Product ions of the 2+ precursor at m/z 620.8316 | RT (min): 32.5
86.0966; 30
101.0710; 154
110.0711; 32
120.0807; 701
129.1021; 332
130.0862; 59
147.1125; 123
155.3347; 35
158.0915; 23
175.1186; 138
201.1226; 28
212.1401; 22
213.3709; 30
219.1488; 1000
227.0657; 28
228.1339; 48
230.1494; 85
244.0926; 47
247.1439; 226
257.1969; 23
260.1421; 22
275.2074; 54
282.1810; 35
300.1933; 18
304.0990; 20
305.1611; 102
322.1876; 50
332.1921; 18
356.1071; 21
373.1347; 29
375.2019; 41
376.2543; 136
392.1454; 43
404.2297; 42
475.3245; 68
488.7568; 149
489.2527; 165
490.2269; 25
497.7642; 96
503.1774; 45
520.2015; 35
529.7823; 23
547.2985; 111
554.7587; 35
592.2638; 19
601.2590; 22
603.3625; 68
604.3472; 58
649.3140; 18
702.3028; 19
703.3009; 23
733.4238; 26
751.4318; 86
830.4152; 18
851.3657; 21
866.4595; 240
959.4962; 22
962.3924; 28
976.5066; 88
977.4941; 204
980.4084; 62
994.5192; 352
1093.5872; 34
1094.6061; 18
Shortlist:
  FVQDEFVTKK: 0.99
PTMs: none
Elemental formula: C58H89N13O17
Calculated monoisotopic mass: 1239.6499 Da
Precursor error: -1.0 ppm
Cleavages seen: 8 of 9
Order not shown by the fragments: E5-F6
Peak labels:
mz,ion
147.11,y1
275.21,y2
376.25,y3
475.32,y4
751.43,y6
866.46,y7
994.52,y8
497.76,y8²⁺
1093.59,y9
547.30,y9²⁺
247.14,b2
375.20,b3
490.23,b4
129.10,y1-H2O
130.09,y1-NH3
257.20,y2-H2O
733.42,y6-H2O
976.51,y8-H2O
977.49,y8-NH3
488.76,y8-H2O²⁺
489.25,y8-NH3²⁺
601.26,b5-H2O
219.15,a2
201.12,int(VT)
212.14,int(TK-H2O)
228.13,int(VQ)
230.15,int(TK)
244.09,int(QD)
373.13,int(QDE)
392.15,int(DEF)
520.20,int(QDEF)
101.07,imm(Q)
120.08,imm(F)

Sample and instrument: Sample species: Maribacter sp. MAR_2009_72. Sample details: strain: MAR_2009_72 (DSM 29384); material: cells; medium: HaHa_100V with 0.3 g/L casamino acids; treatment: galactose; dose: 2 g/L; time: harvest at OD600 0.25. For digestion, trypsin was used. The spectra come from Q Exactive HF, and fragmentation was by HCD.